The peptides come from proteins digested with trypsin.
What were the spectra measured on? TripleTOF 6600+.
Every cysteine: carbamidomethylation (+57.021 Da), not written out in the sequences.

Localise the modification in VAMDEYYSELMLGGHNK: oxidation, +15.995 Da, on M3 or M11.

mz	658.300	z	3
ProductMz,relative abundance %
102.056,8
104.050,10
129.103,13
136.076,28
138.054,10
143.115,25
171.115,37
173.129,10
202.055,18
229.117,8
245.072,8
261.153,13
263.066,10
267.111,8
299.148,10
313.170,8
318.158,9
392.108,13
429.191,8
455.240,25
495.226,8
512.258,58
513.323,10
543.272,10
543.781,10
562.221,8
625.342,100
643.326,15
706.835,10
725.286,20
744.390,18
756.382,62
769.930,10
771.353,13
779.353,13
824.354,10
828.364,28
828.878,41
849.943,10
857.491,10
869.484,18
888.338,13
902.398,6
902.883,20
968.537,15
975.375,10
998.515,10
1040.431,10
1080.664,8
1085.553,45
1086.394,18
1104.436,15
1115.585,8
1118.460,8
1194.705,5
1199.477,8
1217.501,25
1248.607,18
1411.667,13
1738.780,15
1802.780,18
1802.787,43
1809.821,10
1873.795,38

The ion evidence from y7 at 756.382, y14^2+ at 828.364 and y10 at 1085.553 matches a modified M3 and not a modification on M11. The peptide is VAM(ox)DEYYSELMLGGHNK, with the modification on M3.

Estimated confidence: 99%
Matched peaks: 102.056 = immonium E, 129.103 = y1-18, 136.076 = immonium Y, 143.115 = a2, 171.115 = b2, 261.153 = y2, 313.170 = y6^2+, 455.240 = y4, 495.226 = y5-17, 512.258 = y5, 543.272 = y10^2+, 562.221 = b5, 625.342 = y6, 725.286 = b6, 756.382 = y7, 828.364 = y14^2+, 888.338 = b7, 975.375 = b8, 998.515 = y9, 1085.553 = y10, 1086.394 = b9-18, 1104.436 = b9, 1199.477 = b10-18, 1217.501 = b10, 1248.607 = y11, 1411.667 = y12, 1738.780 = y15-64, 1802.780 = y15, 1809.821 = y16-64, 1873.795 = y16